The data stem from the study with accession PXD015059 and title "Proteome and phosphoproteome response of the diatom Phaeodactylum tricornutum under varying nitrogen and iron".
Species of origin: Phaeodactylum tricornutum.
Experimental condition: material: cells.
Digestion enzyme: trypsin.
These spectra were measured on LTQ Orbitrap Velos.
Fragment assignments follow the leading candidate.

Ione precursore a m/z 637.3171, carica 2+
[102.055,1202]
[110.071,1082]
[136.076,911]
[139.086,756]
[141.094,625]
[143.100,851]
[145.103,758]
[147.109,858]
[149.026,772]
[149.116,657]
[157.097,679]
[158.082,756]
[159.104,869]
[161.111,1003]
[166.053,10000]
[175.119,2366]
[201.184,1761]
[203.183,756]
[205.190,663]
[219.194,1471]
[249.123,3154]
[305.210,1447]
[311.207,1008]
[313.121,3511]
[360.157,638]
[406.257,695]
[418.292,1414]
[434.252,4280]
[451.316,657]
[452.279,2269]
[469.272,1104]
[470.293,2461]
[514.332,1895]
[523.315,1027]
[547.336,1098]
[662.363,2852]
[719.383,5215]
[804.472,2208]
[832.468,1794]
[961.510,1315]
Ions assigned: y1 = 166.05, y2 = 313.12, b1 = 434.25, b2 = 547.34, b3 = 662.36, b4 = 719.38, b5 = 832.47, b6 = 961.51, y2-CH4SO = 249.12, a1 = 406.26, a5 = 804.47, imm E = 102.06, cleaved tag = 305.21
Plausible peptides: {"[+304.2054]-ELDGLEFM[+15.9949]": "99%"}
Modifications: an iTRAQ 8-plex tag on the N-terminus and oxidation on M8 | Chemical formula: C49[13C]7H88N11[15N]O19S | Calculated mass: 1272.6215 Da | Precursor mass error: -1.4 ppm | Matched intensity: 56% | Protein: Acetyl-coa carboxylase (ACC1, B7G7S4) | Location: 2085-2092 | Taxon: Phaeodactylum tricornutum | Order taken from the database: none